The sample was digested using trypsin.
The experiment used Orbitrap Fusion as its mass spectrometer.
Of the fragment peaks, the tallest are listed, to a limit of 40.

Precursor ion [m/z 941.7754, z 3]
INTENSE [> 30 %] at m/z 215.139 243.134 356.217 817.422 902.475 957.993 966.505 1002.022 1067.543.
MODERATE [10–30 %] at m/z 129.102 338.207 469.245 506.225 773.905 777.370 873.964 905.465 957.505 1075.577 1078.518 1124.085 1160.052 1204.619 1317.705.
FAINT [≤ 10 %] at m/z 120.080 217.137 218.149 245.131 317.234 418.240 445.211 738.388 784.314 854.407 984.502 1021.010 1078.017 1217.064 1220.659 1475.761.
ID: FDKDYDFEQANTEFEELRSQLAK (prob. 90%)
Mods: none
Chemical formula: C125H183N31O44
Calculated mass: 2822.3035 Da
Mass error: +0.3 ppm
Intensity explained: 15%
Neutral mass: 2822.304 Da
Assigned peaks: 120.080 -> immonium F, 129.102 -> y1-H2O, 218.149 -> y2, 506.225 -> b4, 773.905 -> y13-H2O^2, 784.314 -> b6, 854.407 -> y21^3, 1078.017 -> y18^2, 1078.518 -> y18^2 iso1, 1217.064 -> y20^2, 1220.659 -> y10